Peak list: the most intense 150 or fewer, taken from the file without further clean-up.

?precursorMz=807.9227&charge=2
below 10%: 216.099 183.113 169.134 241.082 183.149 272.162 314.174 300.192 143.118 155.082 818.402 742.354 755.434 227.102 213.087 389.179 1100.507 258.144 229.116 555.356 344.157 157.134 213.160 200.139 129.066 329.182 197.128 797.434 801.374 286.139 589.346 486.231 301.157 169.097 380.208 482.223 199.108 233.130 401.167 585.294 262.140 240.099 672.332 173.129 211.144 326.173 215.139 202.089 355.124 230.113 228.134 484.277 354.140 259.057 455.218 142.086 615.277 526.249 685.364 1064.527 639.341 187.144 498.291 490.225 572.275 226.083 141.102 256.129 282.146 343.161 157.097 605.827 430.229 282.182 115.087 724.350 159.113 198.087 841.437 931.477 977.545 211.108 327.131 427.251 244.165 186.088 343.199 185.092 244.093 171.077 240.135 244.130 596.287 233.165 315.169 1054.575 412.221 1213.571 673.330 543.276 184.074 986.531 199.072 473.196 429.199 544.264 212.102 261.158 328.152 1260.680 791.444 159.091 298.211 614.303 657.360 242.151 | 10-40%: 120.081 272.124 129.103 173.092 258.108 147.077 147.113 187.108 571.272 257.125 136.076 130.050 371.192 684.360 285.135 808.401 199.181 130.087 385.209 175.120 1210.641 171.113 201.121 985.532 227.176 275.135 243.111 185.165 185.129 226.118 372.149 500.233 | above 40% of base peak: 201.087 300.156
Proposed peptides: {"AEVAEALIK[+58.0055]AATNQQ": "moderate, 75%"}
Precursor neutral mass: 1613.831 Da
Marked peaks:
y1-H2O	129.066
y1-NH3	130.050
y1	147.077
a2	173.092
b2	201.087
b2 13C	202.089
internal AAT-H2O	226.118
internal AAT	244.130
y2-H2O	257.125
y2-NH3	258.108
internal AEA	272.124
a3	272.162
y2	275.135
b3-H2O	282.146
internal ALI	298.211
b3	300.156
b3 13C	301.157
internal EAL	314.174
internal K[+58.0055]AA	329.182
a4	343.199
internal TNQ	344.157
b4	371.192
y3-NH3	372.149
internal AEAL	385.209
y3	389.179
internal EVAE	429.199
internal K[+58.0055]AAT	430.229
y4-NH3	473.196
b5-H2O	482.223
y4	490.225
b5	500.233
a6	543.276
b6	571.272
b6 13C	572.275
y6-NH3	615.277
b7	684.360
b7 13C	685.364
b8	797.434
y7-NH3	801.374
y7	818.402
y8	931.477
b10	1054.575

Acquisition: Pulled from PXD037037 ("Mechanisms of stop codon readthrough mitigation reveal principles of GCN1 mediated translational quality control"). Organisms in this study: Caenorhabditis elegans and Homo sapiens. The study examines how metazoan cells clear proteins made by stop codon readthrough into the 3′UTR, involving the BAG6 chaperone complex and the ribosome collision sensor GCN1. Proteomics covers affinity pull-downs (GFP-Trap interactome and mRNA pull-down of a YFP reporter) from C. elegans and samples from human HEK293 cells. Peptides were generated by digestion with trypsin. Fragmentation was carried out by HCD, with Q Exactive HF as the instrument.